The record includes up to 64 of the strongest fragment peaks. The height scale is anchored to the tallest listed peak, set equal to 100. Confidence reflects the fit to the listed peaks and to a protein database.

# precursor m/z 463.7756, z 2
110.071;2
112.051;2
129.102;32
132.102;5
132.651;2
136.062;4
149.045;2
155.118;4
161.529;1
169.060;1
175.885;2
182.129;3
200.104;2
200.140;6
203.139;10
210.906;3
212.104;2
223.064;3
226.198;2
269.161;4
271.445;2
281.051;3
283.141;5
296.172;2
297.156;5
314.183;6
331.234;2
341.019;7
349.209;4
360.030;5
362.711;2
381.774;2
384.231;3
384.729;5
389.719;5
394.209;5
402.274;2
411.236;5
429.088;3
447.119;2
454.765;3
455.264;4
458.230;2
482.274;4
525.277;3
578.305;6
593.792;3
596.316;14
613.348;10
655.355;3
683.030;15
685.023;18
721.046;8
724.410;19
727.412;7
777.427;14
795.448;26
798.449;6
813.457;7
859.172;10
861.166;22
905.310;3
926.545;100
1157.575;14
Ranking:
- KANPNAKAL 99%
Elemental formula: C40H71N13O12; Calculated monoisotopic mass: 925.5345 Da; Precursor error: +2.3 ppm; Explained intensity: 52%; Cleavages seen: 8 of 8; From protein: Ankyrin-3 (ANK3, Q12955); Location: 390-398; Species: Homo sapiens; Precursor neutral mass: 925.537 Da
Labelled peaks:
- y1, 132.102
- b2-H2O, 182.129
- b2, 200.140
- y2, 203.139
- internal ANP, 283.141
- b3-H2O, 296.172
- b3-NH3, 297.156
- b3, 314.183
- y3, 331.234
- b7^2+, 362.711
- b8-NH3^2+, 389.719
- b4-NH3, 394.209
- y4, 402.274
- b4, 411.236
- precursor-H2O^2+, 454.765
- precursor-NH3^2+, 455.264
- internal PNAKA, 482.274
- b5, 525.277
- b6-H2O, 578.305
- b6, 596.316
- b7, 724.410
- y7, 727.412
- b8, 795.448
- y8, 798.449
- precursor, 926.545

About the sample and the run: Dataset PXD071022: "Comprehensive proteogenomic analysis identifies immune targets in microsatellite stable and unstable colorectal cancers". The specimen is from Homo sapiens. Experimental condition: material: primary tumor tissue (large intestine); clinical group: colorectal adenocarcinoma; extract: HLA class I peptides (W6/32 immunoprecipitation). Protease: none. Tandem mass spectra were obtained on Orbitrap Ascend.